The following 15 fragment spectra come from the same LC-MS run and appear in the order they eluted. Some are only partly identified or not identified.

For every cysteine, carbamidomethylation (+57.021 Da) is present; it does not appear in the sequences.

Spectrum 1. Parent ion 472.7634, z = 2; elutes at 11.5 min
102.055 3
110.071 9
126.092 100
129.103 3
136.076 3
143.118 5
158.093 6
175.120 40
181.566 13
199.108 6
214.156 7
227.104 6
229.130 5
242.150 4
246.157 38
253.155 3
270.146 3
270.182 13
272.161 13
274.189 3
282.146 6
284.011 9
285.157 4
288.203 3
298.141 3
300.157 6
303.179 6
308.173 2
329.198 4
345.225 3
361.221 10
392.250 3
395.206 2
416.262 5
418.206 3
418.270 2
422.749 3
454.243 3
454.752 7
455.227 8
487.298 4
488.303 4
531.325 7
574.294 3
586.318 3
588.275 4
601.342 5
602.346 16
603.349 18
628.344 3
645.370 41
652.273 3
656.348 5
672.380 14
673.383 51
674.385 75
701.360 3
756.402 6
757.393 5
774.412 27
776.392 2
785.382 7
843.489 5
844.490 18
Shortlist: {"K[Acetyl]ENK[Acetyl]SVR": "90%"}
Matched intensity: 40%
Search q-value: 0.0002
Protein: tRNA A64-2'-O-ribosylphosphate transferase (RIT1, P23796)
Residues: 37-43
Organism: Saccharomyces cerevisiae
Observed mass: 943.512 Da
Fragment matches:
  102.055 E immonium
  126.092 K(ac)-NH3 immonium
  143.118 a1+
  158.093 y1-NH3+
  175.120 y1+
  272.161 a2+
  274.189 y2+
  282.146 b2-H2O+
  300.157 b2+
  361.221 y3+
  531.325 y4+
  628.344 y5-NH3+
  645.370 y5+
  756.402 y6-H2O+
  757.393 y6-NH3+
  774.412 y6+

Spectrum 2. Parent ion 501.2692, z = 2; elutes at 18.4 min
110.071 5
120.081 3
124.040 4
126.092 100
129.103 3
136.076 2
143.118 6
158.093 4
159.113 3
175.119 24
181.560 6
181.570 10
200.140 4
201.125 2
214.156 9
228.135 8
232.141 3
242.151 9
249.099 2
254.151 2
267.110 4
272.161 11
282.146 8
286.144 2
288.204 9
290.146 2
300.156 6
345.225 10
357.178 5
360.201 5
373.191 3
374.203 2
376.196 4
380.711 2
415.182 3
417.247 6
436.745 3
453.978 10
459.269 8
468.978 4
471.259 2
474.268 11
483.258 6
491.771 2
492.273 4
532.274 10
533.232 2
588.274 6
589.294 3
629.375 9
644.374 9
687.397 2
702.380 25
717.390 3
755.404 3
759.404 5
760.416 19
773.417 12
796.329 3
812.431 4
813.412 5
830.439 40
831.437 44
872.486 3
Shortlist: {"K[Acetyl]EK[Acetyl]DEIR": "90%"}
Matched intensity: 39%
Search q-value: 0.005
Protein: DASH complex subunit SPC34 (SPC34, P36131)
Residues: 278-284
Organism: Saccharomyces cerevisiae
Observed mass: 1000.524 Da
Fragment matches:
  126.092 K(ac)-NH3 immonium
  143.118 a1+
  158.093 y1-NH3+
  175.119 y1+
  272.161 a2+
  282.146 b2-H2O+
  288.204 y2+
  300.156 b2+
  415.182 internal-EK[Acetyl]D
  417.247 y3+
  532.274 y4+
  702.380 y5+
  813.412 y6-H2O+

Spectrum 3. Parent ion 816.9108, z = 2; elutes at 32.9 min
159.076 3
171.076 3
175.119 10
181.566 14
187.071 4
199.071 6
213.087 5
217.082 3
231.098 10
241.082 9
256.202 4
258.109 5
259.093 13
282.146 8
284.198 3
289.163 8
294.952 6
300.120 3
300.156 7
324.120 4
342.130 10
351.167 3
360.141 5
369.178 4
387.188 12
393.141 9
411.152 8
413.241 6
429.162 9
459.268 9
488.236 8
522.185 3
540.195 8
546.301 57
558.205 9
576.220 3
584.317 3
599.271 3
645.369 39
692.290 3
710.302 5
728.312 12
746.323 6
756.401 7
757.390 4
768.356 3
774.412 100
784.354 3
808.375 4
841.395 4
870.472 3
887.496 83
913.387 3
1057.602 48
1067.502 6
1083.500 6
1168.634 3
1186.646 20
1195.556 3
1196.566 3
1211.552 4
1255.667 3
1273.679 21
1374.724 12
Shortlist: {"EETSEK[Acetyl]IEVSK[Acetyl]NR": "90%"}
Matched intensity: 82%
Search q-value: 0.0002
Protein: Uncharacterized protein YGR130C (YGR130C, P53278)
Residues: 477-489
Organism: Saccharomyces cerevisiae
Observed mass: 1631.807 Da
Fragment matches:
  175.119 y1+
  199.071 internal-SE-H2O
  217.082 internal-SE
  231.098 a2+
  241.082 b2-H2O+
  256.202 internal-K[Acetyl]I-CO
  259.093 b2+
  282.146 internal-EK[Acetyl]-H2O
  284.198 internal-K[Acetyl]I
  289.163 y2+
  300.156 internal-EK[Acetyl]
  342.130 b3-H2O+
  360.141 b3+
  369.178 internal-SEK[Acetyl]-H2O
  387.188 internal-SEK[Acetyl]
  413.241 internal-EK[Acetyl]I
  429.162 b4-H2O+
  459.268 y3+
  488.236 internal-TSEK[Acetyl]
  546.301 y4+
  558.205 b5-H2O+
  576.220 b5+
  645.369 y5+
  728.312 b6-H2O+
  746.323 b6+
  756.401 y6-H2O+
  757.390 y6-NH3+
  774.412 y6+
  841.395 b7-H2O+
  870.472 y7-NH3+
  887.496 y7+
  1057.602 y8+
  1168.634 y9-H2O+
  1186.646 y9+
  1255.667 y10-H2O+
  1273.679 y10+
  1374.724 y11+

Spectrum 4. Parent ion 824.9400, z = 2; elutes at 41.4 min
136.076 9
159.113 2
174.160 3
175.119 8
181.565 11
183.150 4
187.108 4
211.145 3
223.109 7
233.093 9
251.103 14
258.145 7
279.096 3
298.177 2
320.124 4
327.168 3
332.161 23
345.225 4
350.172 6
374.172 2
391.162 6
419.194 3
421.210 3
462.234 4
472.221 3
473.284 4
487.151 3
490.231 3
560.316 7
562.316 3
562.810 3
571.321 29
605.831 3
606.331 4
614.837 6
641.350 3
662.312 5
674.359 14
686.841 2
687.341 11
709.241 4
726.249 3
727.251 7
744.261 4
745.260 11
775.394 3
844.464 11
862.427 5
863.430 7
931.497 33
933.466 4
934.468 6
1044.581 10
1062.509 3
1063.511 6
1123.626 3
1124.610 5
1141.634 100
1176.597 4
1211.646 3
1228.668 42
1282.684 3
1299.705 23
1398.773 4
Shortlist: {"YSVASPLSK[Acetyl]NSQK[Acetyl]R": "90%"}
Matched intensity: 77%
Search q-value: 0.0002
Protein: 20S-pre-rRNA D-site endonuclease NOB1 (NOB1, Q08444)
Residues: 363-376
Organism: Saccharomyces cerevisiae
Observed mass: 1647.865 Da
Fragment matches:
  136.076 Y immonium
  159.113 internal-SV-CO
  175.119 y1+
  183.150 internal-PL-CO
  187.108 internal-SV
  211.145 internal-PL
  223.109 a2+
  233.093 b2-H2O+
  251.103 b2+
  258.145 internal-SK[Acetyl]
  298.177 internal-SPL
  332.161 b3-H2O+
  345.225 y2+
  350.172 b3+
  421.210 b4+
  473.284 y3+
  490.231 b5-H2O+
  560.316 y4+
  562.316 y9-H2O++
  562.810 y9-NH3++
  571.321 y9++
  605.831 y10-H2O++
  606.331 y10-H2O++ iso1
  614.837 y10++
  641.350 y11-H2O++
  674.359 y5+
  844.464 y6+
  931.497 y7+
  1044.581 y8+
  1123.626 y9-H2O+
  1124.610 y9-NH3+
  1141.634 y9+
  1176.597 b11+
  1211.646 y10-NH3+
  1228.668 y10+
  1282.684 y11-NH3+
  1299.705 y11+
  1398.773 y12+

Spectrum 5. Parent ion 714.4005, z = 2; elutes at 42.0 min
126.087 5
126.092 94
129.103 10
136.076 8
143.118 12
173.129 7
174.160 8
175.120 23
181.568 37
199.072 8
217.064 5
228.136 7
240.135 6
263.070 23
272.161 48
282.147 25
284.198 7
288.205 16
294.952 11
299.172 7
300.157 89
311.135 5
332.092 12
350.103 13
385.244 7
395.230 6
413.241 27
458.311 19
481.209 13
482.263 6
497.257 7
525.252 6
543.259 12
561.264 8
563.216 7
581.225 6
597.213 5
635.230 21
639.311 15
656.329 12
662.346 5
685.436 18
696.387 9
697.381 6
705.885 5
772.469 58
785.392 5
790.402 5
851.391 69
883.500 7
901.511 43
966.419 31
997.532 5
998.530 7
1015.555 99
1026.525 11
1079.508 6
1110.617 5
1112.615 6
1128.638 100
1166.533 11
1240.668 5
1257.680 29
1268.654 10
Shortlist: {"K[Acetyl]EINESNIK[Acetyl]LR": "90%"}
Matched intensity: 63%
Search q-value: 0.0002
Protein: Uncharacterized protein YJL049W (YJL049W, P47048)
Residues: 257-267
Organism: Saccharomyces cerevisiae
Observed mass: 1426.786 Da
Fragment matches:
  126.092 K(ac)-NH3 immonium
  143.118 a1+
  175.120 y1+
  228.136 internal-IN
  272.161 a2+
  282.147 b2-H2O+
  284.198 internal-IK[Acetyl]
  288.205 y2+
  300.157 b2+
  385.244 a3+
  395.230 b3-H2O+
  413.241 b3+
  458.311 y3+
  656.329 b5+
  685.436 y5+
  705.885 precursor-NH3++
  772.469 y6+
  883.500 y7-H2O+
  901.511 y7+
  998.530 y8-NH3+
  1015.555 y8+
  1110.617 y9-H2O+
  1128.638 y9+
  1240.668 y10-NH3+
  1257.680 y10+

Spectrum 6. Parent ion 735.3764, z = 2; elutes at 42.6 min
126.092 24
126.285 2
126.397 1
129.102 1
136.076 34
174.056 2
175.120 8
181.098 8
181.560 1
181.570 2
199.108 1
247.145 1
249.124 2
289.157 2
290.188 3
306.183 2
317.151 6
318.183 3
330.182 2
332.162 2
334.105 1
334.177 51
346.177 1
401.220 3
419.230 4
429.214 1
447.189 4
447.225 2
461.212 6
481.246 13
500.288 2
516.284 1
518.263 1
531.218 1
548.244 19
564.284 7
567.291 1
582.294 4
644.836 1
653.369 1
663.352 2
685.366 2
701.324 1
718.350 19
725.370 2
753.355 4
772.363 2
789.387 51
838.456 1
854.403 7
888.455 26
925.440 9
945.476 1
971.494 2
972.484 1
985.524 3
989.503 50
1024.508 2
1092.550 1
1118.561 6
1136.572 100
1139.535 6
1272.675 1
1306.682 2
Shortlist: {"YK[Acetyl]FTVAK[Acetyl]SGNDR": "90%"}
Matched intensity: 85%
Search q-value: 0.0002
Protein: Acetyl-CoA carboxylase (ACC1, Q00955)
Residues: 630-641
Organism: Saccharomyces cerevisiae
Observed mass: 1468.738 Da
Fragment matches:
  126.092 K(ac)-NH3 immonium
  136.076 Y immonium
  175.120 y1+
  249.124 internal-FT
  290.188 internal-K[Acetyl]F-CO
  306.183 a2+
  317.151 b2-NH3+
  318.183 internal-K[Acetyl]F
  334.177 b2+
  401.220 internal-K[Acetyl]FT-H2O
  419.230 internal-K[Acetyl]FT
  429.214 internal-K[Acetyl]SGN
  461.212 y4+
  481.246 b3+
  531.218 y5-NH3+
  548.244 y5+
  564.284 b4-H2O+
  582.294 b4+
  644.836 y11-H2O++
  663.352 b5-H2O+
  701.324 y6-NH3+
  718.350 y6+
  772.363 y7-NH3+
  789.387 y7+
  888.455 y8+
  971.494 y9-H2O+
  972.484 y9-NH3+
  989.503 y9+
  1118.561 y10-H2O+
  1136.572 y10+
  1306.682 y11+

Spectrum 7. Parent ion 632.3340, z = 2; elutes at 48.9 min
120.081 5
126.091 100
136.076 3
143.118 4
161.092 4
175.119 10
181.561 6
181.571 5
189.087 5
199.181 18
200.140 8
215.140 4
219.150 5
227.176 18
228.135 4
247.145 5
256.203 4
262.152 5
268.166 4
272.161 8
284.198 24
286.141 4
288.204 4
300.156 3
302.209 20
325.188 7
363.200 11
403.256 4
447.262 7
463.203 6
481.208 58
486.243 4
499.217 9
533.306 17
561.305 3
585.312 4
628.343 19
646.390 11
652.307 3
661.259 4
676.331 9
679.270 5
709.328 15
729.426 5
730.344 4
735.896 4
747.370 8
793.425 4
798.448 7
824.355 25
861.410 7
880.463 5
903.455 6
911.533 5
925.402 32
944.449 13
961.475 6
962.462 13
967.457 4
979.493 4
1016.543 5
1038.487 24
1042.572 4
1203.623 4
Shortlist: {"LK[Acetyl]YNDANTK[Acetyl]L": "85%"}
Matched intensity: 36%
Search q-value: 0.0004
Protein: Vacuolar transporter chaperone complex subunit 1 (VTC1, P40046)
Residues: 120-129
Organism: Saccharomyces cerevisiae
Observed mass: 1262.653 Da
Fragment matches:
  126.091 K(ac)-NH3 immonium
  136.076 Y immonium
  143.118 K(ac) immonium
  256.203 a2+
  284.198 b2+
  302.209 y2+
  403.256 y3+
  447.262 b3+
  533.306 a4+
  561.305 b4+
  676.331 b5+
  730.344 b6-NH3+
  747.370 b6+
  861.410 b7+
  944.449 b8-H2O+
  962.462 b8+

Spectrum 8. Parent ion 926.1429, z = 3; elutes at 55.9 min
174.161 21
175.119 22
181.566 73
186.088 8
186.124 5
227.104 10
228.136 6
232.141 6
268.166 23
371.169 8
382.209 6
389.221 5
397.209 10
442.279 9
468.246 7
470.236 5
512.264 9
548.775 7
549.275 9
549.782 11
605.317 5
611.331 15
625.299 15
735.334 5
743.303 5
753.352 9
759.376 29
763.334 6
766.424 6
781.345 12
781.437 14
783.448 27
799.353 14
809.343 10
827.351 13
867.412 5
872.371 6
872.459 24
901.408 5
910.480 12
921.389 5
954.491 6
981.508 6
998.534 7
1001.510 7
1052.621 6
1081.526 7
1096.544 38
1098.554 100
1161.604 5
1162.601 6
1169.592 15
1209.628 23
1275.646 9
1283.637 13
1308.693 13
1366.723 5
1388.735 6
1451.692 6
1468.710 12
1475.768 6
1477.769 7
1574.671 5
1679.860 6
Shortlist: {"GK[Acetyl]FHVK[Acetyl]EGEIVGQNAPEIGNENIGR": "90%"}
Matched intensity: 55%
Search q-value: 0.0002
Protein: Protein SQS1 (SQS1, P53866)
Residues: 701-725
Organism: Saccharomyces cerevisiae
Observed mass: 2775.407 Da
Fragment matches:
  175.119 y1+
  186.088 internal-GQ
  227.104 internal-PE
  228.136 b2+
  232.141 y2+
  371.169 internal-GQNA
  397.209 internal-PEIG
  512.264 b4+
  548.775 b9++
  549.275 b9++ iso1
  549.782 y10++
  605.317 b10++
  611.331 b5+
  759.376 y7+
  781.437 b6+
  872.459 y8+
  910.480 b7+
  1001.510 y9+
  1081.526 y10-NH3+
  1096.544 b9+
  1098.554 y10+
  1169.592 y11+
  1209.628 b10+
  1283.637 y12+
  1308.693 b11+
  1451.692 y14-NH3+
  1468.710 y14+
  1475.768 b13-H2O+

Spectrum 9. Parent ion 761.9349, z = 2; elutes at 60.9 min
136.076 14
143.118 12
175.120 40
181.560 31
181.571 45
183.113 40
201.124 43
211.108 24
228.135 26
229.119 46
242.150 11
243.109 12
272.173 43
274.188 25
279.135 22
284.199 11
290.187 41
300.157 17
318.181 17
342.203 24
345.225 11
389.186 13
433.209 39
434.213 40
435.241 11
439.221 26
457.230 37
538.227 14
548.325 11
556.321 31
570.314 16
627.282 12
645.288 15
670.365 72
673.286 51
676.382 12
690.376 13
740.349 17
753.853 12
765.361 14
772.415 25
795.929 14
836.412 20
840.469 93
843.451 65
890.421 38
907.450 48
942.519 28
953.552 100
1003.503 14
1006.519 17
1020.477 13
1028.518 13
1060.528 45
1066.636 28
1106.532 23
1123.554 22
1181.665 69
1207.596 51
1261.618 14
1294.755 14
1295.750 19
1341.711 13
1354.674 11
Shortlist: {"EVIDILK[Acetyl]NGGK[Acetyl]PR": "90%"}
Matched intensity: 41%
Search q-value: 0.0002
Protein: Pro-apoptotic serine protease NMA111 (NMA111, P53920)
Residues: 744-756
Organism: Saccharomyces cerevisiae
Observed mass: 1521.855 Da
Fragment matches:
  143.118 K(ac) immonium
  175.120 y1+
  201.124 a2+
  211.108 b2-H2O+
  229.119 b2+
  272.173 y2+
  342.203 b3+
  439.221 b4-H2O+
  457.230 b4+
  556.321 y5+
  570.314 b5+
  670.365 y6+
  840.469 y7+
  953.552 y8+
  1066.636 y9+
  1181.665 y10+
  1294.755 y11+
  1295.750 y11+ iso1

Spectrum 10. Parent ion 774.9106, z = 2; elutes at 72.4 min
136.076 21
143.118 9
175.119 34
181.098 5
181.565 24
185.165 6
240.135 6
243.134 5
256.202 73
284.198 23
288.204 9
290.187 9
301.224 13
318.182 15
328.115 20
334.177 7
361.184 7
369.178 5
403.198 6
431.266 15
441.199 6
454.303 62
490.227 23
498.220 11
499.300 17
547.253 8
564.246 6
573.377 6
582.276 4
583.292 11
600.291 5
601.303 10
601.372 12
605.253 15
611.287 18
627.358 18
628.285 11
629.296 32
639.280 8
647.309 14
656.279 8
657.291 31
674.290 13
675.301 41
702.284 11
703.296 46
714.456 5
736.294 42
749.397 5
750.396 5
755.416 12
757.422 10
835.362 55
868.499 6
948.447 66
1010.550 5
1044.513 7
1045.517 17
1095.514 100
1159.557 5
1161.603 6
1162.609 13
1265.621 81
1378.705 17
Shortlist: {"K[Acetyl]LK[Acetyl]FLVMDEADR": "90%"}
Matched intensity: 55%
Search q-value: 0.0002
Protein: ATP-dependent rRNA helicase RRP3 (RRP3, P38712)
Residues: 224-235
Organism: Saccharomyces cerevisiae
Observed mass: 1547.807 Da
Fragment matches:
  143.118 a1+
  175.119 y1+
  256.202 a2+
  284.198 b2+
  290.187 internal-K[Acetyl]F-CO
  318.182 internal-K[Acetyl]F
  361.184 y3+
  431.266 internal-LK[Acetyl]F
  454.303 b3+
  490.227 y4+
  573.377 a4+
  601.372 b4+
  605.253 y5+
  714.456 b5+
  736.294 y6+
  835.362 y7+
  948.447 y8+
  1095.514 y9+
  1265.621 y10+
  1378.705 y11+

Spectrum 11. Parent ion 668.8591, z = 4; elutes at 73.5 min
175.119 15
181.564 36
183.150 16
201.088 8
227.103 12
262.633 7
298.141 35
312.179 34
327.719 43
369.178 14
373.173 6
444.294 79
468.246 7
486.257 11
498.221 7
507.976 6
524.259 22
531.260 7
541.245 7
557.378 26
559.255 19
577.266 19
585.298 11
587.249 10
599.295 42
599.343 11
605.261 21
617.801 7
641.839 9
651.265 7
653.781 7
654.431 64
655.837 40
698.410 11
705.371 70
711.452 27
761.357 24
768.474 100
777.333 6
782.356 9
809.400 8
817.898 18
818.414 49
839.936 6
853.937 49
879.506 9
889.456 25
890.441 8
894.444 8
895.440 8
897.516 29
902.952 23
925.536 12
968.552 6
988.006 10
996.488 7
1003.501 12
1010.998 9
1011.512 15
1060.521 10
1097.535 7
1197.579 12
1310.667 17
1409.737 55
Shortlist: {"LSDK[Acetyl]LVK[Acetyl]GLLSAEHTTLNGSPDHR": "85%"}
Matched intensity: 22%
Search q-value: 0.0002
Protein: Cysteine desulfurase, mitochondrial (NFS1, P25374)
Residues: 366-389
Organism: Saccharomyces cerevisiae
Observed mass: 2671.407 Da
Fragment matches:
  175.119 y1+
  262.633 y4++
  298.141 b3-H2O+
  312.179 y2+
  373.173 internal-SDK[Acetyl]
  468.246 b4-H2O+
  486.257 b4+
  524.259 y4+
  599.343 b5+
  617.801 y11++
  698.410 b6+
  761.357 y14++
  782.356 y7+
  817.898 y15++
  894.444 y17-NH3++
  895.440 y8+
  902.952 y17++
  925.536 b8+
  988.006 y18++
  996.488 y9+
  1097.535 y10+

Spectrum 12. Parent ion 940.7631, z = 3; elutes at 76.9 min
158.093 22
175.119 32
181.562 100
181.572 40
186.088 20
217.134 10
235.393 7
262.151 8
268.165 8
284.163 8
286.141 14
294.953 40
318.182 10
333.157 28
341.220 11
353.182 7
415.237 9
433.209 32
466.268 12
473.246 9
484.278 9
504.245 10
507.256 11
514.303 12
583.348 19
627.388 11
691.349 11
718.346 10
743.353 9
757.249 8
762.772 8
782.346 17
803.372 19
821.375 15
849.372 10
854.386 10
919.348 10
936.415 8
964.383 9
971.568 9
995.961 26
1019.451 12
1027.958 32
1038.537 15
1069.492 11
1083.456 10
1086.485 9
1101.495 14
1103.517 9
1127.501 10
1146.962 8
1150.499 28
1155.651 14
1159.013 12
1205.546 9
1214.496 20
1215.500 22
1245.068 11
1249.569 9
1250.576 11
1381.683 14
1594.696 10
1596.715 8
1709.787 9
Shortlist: {"NAFK[Acetyl]DFPSYLSGHVMWDM[Oxidation]QTGSSR as its M+1 isotope": "99%"}
Matched intensity: 42%
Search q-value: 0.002
Protein: Nuclear and cytoplasmic polyadenylated RNA-binding protein PUB1 (PUB1, P32588)
Residues: 180-203
Organism: Saccharomyces cerevisiae
Observed mass: 2819.267 Da (M+1 peak)
Fragment matches:
  158.093 a2+
  175.119 y1+
  186.088 b2+
  262.151 y2+
  333.157 b3+
  433.209 internal-FK[Acetyl]D
  504.245 internal-AFK[Acetyl]D
  507.256 y5+
  718.346 y7-CH4SO+
  782.346 y7+
  854.386 y15++
  995.961 y18-CH4SO++
  1019.451 y9-CH4SO+
  1027.958 y18++
  1069.492 y19-CH4SO++
  1083.456 y9+
  1101.495 y19++
  1150.499 y20-NH3++
  1159.013 y20++
  1214.496 y10+
  1215.500 y10+ iso1
  1249.569 y11-CH4SO+
  1250.576 y11-CH4SO+ iso1

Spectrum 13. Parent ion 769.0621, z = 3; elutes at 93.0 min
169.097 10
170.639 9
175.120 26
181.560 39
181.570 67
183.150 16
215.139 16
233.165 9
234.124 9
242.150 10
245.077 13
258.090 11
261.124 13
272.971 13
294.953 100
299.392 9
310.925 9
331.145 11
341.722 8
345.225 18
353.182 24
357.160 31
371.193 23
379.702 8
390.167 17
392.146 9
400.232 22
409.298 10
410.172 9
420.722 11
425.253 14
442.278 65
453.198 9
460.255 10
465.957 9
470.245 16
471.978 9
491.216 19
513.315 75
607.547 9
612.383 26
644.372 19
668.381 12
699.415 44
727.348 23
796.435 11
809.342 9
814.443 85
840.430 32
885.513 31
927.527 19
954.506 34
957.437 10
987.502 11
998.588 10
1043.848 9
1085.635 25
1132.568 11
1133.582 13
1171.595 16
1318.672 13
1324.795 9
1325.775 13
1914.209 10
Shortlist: {"EAK[Acetyl]PCVIFFDEIDSVAPK[Acetyl]R": "90%"}
Matched intensity: 49%
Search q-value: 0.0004
Protein: Peroxisomal ATPase PEX6 (PEX6, P33760)
Residues: 822-840
Organism: Saccharomyces cerevisiae
Observed mass: 2304.164 Da
Fragment matches:
  169.097 internal-AP
  175.120 y1+
  242.150 internal-AK[Acetyl]
  245.077 internal-DE
  258.090 internal-PC
  345.225 y2+
  353.182 b3-H2O+
  357.160 internal-PCV
  371.193 b3+
  392.146 internal-FDE
  410.172 internal-FFD
  420.722 b7++
  425.253 y3-NH3+
  442.278 y3+
  470.245 internal-PCVI
  513.315 y4+
  612.383 y5+
  699.415 y6+
  727.348 b6+
  796.435 y7-H2O+
  814.443 y7+
  840.430 b7+
  927.527 y8+
  987.502 b8+
  1171.595 y10+
  1318.672 y11+

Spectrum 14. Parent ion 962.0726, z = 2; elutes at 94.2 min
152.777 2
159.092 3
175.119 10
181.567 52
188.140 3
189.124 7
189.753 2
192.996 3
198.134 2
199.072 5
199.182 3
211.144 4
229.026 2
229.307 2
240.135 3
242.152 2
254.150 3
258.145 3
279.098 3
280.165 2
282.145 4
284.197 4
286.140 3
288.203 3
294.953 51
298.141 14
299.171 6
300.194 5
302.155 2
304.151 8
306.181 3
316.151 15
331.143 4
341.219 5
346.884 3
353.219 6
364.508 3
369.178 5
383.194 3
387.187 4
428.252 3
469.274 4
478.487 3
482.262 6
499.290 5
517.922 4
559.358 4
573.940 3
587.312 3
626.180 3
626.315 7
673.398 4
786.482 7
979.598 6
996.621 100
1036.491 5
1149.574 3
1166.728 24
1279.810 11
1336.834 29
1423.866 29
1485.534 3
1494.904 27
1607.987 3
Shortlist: {"ESVIASGLK[Acetyl]PLLNTLK[Acetyl]R": "90%"}
Matched intensity: 59%
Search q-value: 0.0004
Protein: Intracellular protein transport protein USO1 (USO1, P25386)
Residues: 52-68
Organism: Saccharomyces cerevisiae
Observed mass: 1922.131 Da
Fragment matches:
  175.119 y1+
  199.072 b2-H2O+
  211.144 internal-PL
  240.135 internal-SGL-H2O
  258.145 internal-SGL
  284.197 internal-LK[Acetyl]
  298.141 b3-H2O+
  300.194 internal-SVI
  316.151 b3+
  341.219 internal-GLK[Acetyl]
  428.252 internal-SGLK[Acetyl]
  482.262 b5-H2O+
  499.290 internal-NTLK[Acetyl]
  559.358 y4+
  626.315 b7-H2O+
  673.398 y5+
  786.482 y6+
  979.598 y8-NH3+
  996.621 y8+
  1166.728 y9+
  1279.810 y10+
  1336.834 y11+
  1423.866 y12+
  1494.904 y13+
  1607.987 y14+

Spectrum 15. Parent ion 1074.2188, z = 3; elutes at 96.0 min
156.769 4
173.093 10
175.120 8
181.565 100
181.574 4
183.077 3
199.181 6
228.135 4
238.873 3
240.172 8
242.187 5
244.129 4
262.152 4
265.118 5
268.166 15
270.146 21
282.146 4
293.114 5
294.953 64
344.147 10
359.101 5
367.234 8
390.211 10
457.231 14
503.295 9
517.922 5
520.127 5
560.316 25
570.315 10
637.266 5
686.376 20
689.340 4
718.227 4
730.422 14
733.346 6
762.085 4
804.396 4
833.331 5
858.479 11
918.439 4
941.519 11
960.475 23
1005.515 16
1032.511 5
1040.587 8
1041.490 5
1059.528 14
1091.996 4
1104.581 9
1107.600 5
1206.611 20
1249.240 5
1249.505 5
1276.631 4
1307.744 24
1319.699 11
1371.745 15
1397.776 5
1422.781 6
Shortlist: {"LLDDILCDTIFLNSTDPK[Acetyl]VM[Oxidation]QK[Acetyl]GLQSR": "40%"}
Observed mass: 3219.635 Da
Fragment matches:
  175.120 y1+
  199.181 a2+
  262.152 y2+
  344.147 internal-LDD
  367.234 internal-PK[Acetyl]V
  390.211 y3+
  457.231 b4+
  503.295 y4+
  560.316 y5+
  570.315 b5+
  686.376 y11++
  730.422 y6+
  858.479 y7+
  941.519 y8-CH4SO+
  1005.515 y8+
  1040.587 y9-CH4SO+
  1041.490 b9-H2O+
  1104.581 y9+
  1307.744 y11-CH4SO+
  1371.745 y11+
  1422.781 y12-CH4SO+

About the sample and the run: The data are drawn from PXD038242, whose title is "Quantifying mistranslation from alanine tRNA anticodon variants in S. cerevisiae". Derived from Saccharomyces cerevisiae. Recorded for this sample: material: cells; medium: medium lacking leucine and uracil. Protein digestion was performed with trypsin. Instrument used: Orbitrap Eclipse. Fragmentation used: HCD.